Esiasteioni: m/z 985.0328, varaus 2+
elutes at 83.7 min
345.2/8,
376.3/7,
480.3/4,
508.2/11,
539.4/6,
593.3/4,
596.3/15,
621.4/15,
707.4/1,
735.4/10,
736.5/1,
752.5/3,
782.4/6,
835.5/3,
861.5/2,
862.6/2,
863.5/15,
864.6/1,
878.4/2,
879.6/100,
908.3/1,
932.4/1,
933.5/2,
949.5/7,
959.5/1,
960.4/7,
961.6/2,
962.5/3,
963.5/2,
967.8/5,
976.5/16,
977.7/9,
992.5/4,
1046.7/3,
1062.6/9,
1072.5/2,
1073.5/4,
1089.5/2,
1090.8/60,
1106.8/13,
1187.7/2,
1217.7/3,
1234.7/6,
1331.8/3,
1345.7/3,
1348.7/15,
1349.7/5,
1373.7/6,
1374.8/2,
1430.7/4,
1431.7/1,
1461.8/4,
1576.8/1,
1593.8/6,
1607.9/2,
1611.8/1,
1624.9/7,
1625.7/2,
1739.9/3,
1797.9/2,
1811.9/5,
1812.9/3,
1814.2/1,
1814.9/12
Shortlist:
  (tmt)-DYINQNLPWGYK(tmt) (prob. 99%)
Elemental formula: C87[13C]8H139N19[15N]2O24
Monoisotopic mass: 1968.0511 Da
Error: -0.0 ppm
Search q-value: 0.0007
Protein match: Alpha-2-HS-glycoprotein (AHSG, P02765)
Species: Homo sapiens
Neutral mass: 1968.051 Da
Interpreted peaks: 376.3 y1 +K(tmt), 539.4 y2 +Y, 596.3 y3 +G, 782.4 y4 +W, 879.6 y5 +P, 992.5 y6 +L, 1106.8 y7 +N, 1234.7 y8 +Q, 1348.7 y9 +N, 1461.8 y10 +I, 1624.9 y11 +Y, 345.2 b1 +(tmt)-D, 508.2 b2 +Y, 621.4 b3 +I, 735.4 b4 +N, 863.5 b5 +Q, 1090.8 b7 +NL, 1187.7 b8 +P, 1373.7 b9 +W, 1430.7 b10 +G, 1593.8 b11 +Y, 861.5 y5-H2O, 1089.5 y7-NH3, 1217.7 y8-NH3, 1331.8 y9-NH3, 959.5 b6-H2O, 960.4 b6-NH3, 1073.5 b7-NH3, 1576.8 b11-NH3, 480.3 a2, 593.3 a3, 835.5 a5, 949.5 a6, 1062.6 a7, 1345.7 a9, 736.5 b4 M+1, 864.6 b5 M+1, 961.6 b6-NH3 M+1, 1349.7 y9 M+1, 1374.8 b9 M+1, 1431.7 b10 M+1, 1625.7 y11 M+1

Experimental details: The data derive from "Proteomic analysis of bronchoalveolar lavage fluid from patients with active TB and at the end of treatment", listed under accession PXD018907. Sample origin: Homo sapiens. Experimental condition: material: bronchoalveolar lavage fluid supernatant; mixed groups: active TB pretreatment and end of treatment in one TMT set; extract: albumin and IgG depleted, C18 StageTip fractionated peptides; fraction: fraction 8. Cleavage enzyme: trypsin. Acquisition: CID on Orbitrap Fusion Lumos. Fragments were measured at unit resolution, so match them within 0.5 m/z.